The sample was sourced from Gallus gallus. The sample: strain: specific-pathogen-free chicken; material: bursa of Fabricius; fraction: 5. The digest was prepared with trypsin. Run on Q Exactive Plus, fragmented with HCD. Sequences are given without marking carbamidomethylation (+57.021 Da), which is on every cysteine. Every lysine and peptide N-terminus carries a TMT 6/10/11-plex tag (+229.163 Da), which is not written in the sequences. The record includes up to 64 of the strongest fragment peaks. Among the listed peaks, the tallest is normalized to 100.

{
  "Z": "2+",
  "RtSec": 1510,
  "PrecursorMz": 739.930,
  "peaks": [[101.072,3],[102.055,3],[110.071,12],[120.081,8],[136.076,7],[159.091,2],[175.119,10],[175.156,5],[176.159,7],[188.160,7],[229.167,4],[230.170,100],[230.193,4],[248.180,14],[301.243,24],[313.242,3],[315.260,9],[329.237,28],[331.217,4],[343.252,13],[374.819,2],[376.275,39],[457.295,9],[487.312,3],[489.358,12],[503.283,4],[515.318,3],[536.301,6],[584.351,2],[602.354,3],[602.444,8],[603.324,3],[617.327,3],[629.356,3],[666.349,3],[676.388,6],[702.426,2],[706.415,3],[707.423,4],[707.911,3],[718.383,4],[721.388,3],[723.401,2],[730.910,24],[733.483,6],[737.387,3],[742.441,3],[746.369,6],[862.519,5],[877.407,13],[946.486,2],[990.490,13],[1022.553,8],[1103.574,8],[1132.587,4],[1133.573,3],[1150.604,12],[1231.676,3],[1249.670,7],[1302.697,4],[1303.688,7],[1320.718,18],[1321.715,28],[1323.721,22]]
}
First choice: VQCEMLLK
Confidence: 99%
Explained intensity: 50%
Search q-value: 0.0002
Species: Gallus gallus
Neutral mass: 1477.845 Da
Order not fixed by the main ion series: none
Peaks accounted for:
y_1 376.275
y_2 489.358
y_3 602.444
y_4 733.483
y_5 862.519
y_6 1022.553
y_7 1150.604
b_1 329.237
b_2 457.295
b_3 617.327
b_4 746.369
b_5 877.407
b_6 990.490
b_7 1103.574
a_1 301.243
immonium Q 101.072
immonium E 102.055
whole tag 230.170